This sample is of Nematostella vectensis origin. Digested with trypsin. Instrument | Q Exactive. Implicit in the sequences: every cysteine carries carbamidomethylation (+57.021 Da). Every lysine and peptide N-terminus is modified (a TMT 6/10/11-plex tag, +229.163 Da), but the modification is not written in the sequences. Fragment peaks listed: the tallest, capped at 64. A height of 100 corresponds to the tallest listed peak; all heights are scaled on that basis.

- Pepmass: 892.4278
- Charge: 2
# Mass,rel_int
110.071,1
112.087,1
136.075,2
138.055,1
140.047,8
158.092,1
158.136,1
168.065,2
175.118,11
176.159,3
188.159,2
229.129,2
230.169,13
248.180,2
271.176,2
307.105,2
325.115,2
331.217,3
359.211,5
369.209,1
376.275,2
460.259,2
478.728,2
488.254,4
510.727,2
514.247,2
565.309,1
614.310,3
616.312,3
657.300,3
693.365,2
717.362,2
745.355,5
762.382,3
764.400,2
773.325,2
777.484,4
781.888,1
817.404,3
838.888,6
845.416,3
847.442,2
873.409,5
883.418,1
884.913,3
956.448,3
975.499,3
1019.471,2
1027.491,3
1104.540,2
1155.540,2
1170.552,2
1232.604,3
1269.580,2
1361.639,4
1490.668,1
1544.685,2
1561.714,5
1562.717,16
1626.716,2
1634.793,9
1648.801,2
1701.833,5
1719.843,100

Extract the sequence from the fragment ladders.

The precursor m/z of 892.4278 at charge 2+ translates to a neutral mass of 1782.841 Da.

Here is the y series, read from the C-terminus and starting from water plus a proton (19.018):
y1 175.118: +156.100 = R
y? 565.309: +390.191 = a gap of unknown composition
y? 693.365: +128.056 = Q
y? 764.400: +71.035 = A
From the last y ion to the intact peptide (MH+): 1019.45 = a gap of unknown composition

b series, reading in from the N-terminus, initial value a proton (1.007):
b1 359.211: +358.204 = E with the terminal +229.16
b2 488.254: +129.043 = E
b3 616.312: +128.058 = Q
b4 745.355: +129.043 = E
b5 873.409: +128.054 = Q

Between the cleavages of b 873.409 and y 764.400, by the precursor mass: 147.05 = M(+15.99)

Putting the steps together: EEQEQM[Oxidation]AQ(390.191 Da)R. This is not a full sequence.

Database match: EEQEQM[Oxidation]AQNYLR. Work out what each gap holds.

390.191 Da is NYL, whose residues add up to 390.190.
Whole peptide: calculated 1782.841 Da, measured 1782.841.

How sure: firm, 99%
Identified fragments:
y1 +R 175.118
y4 +NYL 565.309
y5 +Q 693.365
y6 +A 764.400
b1 +E 359.211
b2 +E 488.254
b3 +Q 616.312
b4 +E 745.355
b5 +Q 873.409
y1-NH3 158.092
y2-NH3 271.176
y7-CH4SO 847.442
y8-CH4SO 975.499
y9-CH4SO 1104.540
y10-CH4SO 1232.604
y11-CH4SO 1361.639
b6-CH4SO 956.448
b7-CH4SO 1027.491
b8-CH4SO 1155.540
b9-CH4SO 1269.580
a1 331.217
a2 460.259
a4 717.362
a5 845.416
p-H2O^2+ 883.418
immonium R-NH3 112.087
immonium Y 136.075
tag ion 230.169